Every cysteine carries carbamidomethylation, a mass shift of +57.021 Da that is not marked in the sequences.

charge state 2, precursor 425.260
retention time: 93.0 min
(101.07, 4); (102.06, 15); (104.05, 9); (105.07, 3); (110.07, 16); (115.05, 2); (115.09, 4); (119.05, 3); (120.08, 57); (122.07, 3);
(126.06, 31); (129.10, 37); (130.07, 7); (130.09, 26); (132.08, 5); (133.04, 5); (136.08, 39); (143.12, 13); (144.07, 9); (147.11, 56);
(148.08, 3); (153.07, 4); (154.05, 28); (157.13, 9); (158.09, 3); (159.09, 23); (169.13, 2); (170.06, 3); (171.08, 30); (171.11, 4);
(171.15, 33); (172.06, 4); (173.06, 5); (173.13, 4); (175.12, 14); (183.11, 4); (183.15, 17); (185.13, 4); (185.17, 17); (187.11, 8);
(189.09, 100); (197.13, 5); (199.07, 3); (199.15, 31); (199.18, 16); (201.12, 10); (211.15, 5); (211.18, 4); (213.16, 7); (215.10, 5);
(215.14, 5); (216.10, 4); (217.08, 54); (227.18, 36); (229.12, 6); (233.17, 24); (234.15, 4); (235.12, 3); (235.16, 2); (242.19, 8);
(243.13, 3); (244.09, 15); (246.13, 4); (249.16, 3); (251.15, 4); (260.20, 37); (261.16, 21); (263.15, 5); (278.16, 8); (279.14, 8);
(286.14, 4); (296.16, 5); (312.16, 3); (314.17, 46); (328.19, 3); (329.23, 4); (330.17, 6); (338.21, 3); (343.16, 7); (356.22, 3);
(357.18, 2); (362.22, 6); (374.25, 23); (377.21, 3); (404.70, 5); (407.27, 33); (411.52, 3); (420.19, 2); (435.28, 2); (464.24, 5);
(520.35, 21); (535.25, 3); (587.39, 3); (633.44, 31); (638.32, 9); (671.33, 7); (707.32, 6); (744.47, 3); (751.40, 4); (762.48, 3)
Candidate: SELLFLK
Probability correct: 99%
Next best: none in contention
Modifications: none; Chemical formula: C41H68N8O11; Protein: Oxidant-induced cell-cycle arrest protein 5 (GYP7, A0A1D8PRC8); Taxon: Candida albicans; Precursor neutral mass: 848.505 Da
What each peak is: 102.06 [imm. E] | 120.08 [imm. F] | 129.10 [y1-H2O] | 130.09 [y1-NH3] | 147.11 [y1] | 189.09 [a2] | 199.07 [b2-H2O] | 217.08 [b2] | 242.19 [y2-H2O] | 260.20 [y2] | 312.16 [b3-H2O] | 330.17 [b3] | 356.22 [internal ELL] | 374.25 [internal LLF] | 407.27 [y3] | 520.35 [y4] | 633.44 [y5] | 744.47 [y6-H2O] | 762.48 [y6]

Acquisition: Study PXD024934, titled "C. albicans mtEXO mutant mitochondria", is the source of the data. Sample source (organism): Candida albicans. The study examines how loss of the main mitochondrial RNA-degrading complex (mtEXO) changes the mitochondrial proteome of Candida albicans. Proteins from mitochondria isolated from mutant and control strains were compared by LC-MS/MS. The sample: material: isolated mitochondria; extract: FASP trypsin digest. Proteins were digested with trypsin. MS/MS on LTQ Orbitrap Elite, fragmentation by HCD.